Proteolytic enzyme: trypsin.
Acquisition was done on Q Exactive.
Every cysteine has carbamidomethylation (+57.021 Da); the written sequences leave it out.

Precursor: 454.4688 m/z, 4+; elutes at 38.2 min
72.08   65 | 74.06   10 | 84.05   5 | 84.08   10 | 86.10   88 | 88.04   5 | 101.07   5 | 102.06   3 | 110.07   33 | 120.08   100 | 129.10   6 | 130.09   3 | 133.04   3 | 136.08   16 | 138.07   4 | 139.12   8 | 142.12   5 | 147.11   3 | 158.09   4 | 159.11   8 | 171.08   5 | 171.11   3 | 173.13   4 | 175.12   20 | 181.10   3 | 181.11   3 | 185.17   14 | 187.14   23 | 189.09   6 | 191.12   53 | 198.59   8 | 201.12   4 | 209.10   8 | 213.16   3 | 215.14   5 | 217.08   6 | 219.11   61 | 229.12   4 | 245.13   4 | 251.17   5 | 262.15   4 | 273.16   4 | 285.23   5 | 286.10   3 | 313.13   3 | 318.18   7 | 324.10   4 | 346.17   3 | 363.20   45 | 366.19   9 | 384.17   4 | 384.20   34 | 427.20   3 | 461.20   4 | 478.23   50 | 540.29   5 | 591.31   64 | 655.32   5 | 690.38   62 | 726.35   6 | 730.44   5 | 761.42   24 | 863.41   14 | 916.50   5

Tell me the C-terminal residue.
R, that is, arginine.

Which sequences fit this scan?
1. LTDSVYCIHADIHDR, secure

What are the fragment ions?
y1 175.12
y3 427.20
y4 540.29
y5 655.32
y5^3 219.11
y6 726.35
y7 863.41
b2 215.14
y1-17 158.09
a2 187.14
V immonium 72.08
T immonium 74.06
L/I immonium 86.10
D immonium 88.04
H immonium 110.07
C(cam) immonium 133.04
Y immonium 136.08
Likely co-fragmented peptide: FAVIDTSR/2 at m/z 454.75, with y2 262.15, b3 318.18, y3 363.20, y4 478.23, y5 591.31, y6 690.38, y7 761.42